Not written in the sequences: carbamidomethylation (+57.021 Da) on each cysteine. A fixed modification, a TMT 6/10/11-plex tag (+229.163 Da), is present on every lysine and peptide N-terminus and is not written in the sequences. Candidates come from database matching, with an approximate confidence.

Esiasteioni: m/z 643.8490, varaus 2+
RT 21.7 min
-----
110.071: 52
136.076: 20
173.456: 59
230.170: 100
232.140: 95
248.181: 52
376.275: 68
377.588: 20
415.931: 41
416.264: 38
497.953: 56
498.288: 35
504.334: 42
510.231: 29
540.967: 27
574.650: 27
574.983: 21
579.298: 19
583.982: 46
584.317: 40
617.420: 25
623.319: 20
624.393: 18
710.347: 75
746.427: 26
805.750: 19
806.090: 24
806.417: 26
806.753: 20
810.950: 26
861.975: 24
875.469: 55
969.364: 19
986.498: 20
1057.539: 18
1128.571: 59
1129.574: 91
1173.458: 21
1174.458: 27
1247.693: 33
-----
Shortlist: {"ACAMTFK": 0.20, "AM[Oxidation]MNAFK": 0.10, "something unlisted": 0.70}
More than one sequence is compatible with the scan.
Neutral mass: 1285.683 Da
Peak assignments (first sequence): 230.170: cleaved tag, 376.275: y1, 624.393: y3, 986.498: y6

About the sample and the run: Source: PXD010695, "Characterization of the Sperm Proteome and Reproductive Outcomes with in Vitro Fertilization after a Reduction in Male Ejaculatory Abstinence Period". The sample comes from Homo sapiens. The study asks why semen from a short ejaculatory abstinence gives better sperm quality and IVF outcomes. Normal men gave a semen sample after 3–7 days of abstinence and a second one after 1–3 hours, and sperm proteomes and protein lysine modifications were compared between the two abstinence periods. The sample: material: sperm from semen; clinical group: normal. Protease: trypsin. Mass spectrometer: Orbitrap Fusion. Fragmentation method: HCD.